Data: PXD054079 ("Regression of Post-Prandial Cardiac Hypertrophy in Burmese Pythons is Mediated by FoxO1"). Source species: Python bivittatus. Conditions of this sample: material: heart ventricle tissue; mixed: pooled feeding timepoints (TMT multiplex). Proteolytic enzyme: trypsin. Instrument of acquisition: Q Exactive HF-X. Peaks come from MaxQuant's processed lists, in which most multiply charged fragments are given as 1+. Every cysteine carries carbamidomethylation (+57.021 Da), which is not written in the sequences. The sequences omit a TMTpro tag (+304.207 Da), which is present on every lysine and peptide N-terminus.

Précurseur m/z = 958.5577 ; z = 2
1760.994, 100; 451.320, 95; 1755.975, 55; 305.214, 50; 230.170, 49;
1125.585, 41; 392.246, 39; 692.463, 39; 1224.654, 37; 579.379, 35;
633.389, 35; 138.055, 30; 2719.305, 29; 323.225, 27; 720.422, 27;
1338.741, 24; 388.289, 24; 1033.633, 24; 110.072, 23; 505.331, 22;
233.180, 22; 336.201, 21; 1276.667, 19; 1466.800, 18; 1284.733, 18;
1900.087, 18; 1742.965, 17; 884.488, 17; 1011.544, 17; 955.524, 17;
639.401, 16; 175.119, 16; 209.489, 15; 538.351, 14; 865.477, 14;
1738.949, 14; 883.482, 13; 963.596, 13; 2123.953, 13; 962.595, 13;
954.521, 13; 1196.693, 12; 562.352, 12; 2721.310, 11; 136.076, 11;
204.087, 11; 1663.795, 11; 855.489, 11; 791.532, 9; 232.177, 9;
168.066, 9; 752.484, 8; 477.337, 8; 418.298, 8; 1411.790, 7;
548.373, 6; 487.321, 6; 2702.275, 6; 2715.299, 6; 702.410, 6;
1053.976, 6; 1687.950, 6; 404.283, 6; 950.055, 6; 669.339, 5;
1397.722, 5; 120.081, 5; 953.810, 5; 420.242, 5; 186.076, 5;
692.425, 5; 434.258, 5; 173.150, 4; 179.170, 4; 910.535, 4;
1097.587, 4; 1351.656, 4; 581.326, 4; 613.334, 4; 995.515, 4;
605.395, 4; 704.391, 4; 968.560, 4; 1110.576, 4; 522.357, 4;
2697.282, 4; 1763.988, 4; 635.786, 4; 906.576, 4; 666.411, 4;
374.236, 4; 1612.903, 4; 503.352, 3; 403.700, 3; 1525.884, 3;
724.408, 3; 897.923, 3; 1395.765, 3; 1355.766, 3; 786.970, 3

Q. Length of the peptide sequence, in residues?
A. Its length is 12 residues.

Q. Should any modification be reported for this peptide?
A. No, none.

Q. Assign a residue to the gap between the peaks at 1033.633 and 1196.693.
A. They sit 163.060 apart, and that matches tyrosine (Y) (residue mass 163.063).

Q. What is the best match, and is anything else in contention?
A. SIQSYAGNVLQK
Est. probability: 99%

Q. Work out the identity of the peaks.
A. {"y1": 451.320, "y2": 579.379, "y3": 692.463, "y4": 791.532, "y6": 962.595, "y7": 1033.633, "y8": 1196.693, "y10": 1411.790, "b1": 392.246, "b2": 505.331, "b3": 633.389, "b4": 720.422, "b5": 883.482, "b6": 954.521, "b7": 1011.544, "b8": 1125.585, "b9": 1224.654, "y2-NH3": 562.352, "b2-H2O": 487.321, "b4-H2O": 702.410, "b5-H2O": 865.477, "a2": 477.337, "a3": 605.395, "a4": 692.425, "a5": 855.489, "a8": 1097.587, "immonium Y": 136.076, "tag ion": 305.214, "y6+i": 963.596}